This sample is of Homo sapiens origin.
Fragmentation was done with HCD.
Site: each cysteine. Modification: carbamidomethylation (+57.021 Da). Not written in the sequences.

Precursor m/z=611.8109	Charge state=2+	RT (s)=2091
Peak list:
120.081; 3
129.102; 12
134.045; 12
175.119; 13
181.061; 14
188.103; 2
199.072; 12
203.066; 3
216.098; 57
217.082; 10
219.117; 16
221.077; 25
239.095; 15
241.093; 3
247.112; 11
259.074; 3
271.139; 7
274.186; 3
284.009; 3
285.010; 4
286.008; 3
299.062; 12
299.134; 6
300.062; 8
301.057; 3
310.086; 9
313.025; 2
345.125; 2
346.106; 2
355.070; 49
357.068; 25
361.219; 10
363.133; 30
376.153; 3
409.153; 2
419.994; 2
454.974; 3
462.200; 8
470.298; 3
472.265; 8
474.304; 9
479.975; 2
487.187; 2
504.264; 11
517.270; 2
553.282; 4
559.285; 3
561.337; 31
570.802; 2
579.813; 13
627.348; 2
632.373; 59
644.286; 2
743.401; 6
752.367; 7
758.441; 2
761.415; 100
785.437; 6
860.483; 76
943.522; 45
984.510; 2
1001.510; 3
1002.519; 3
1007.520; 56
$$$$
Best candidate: SQM[+15.9949]VEASLSVR (very strong)
Error: +4.0 ppm
Neutral mass: 1221.607 Da
Explained peaks: 175.12 = y1; 188.10 = a2; 199.07 = b2-NH3; 216.10 = b2; 219.12 = internal M[+15.9949]V-CO; 247.11 = internal M[+15.9949]V; 274.19 = y2; 299.13 = b3-CH4SO; 345.13 = b3-H2O; 346.11 = b3-NH3; 361.22 = y3; 363.13 = b3; 376.15 = internal M[+15.9949]VE; 462.20 = b4; 472.27 = y9-CH4SO^2; 474.30 = y4; 504.26 = y9^2; 559.29 = y10-H2O^2; 561.34 = y5; 579.81 = prec-CH4SO^2; 632.37 = y6; 743.40 = y7-H2O; 761.42 = y7; 860.48 = y8; 943.52 = y9-CH4SO; 1007.52 = y9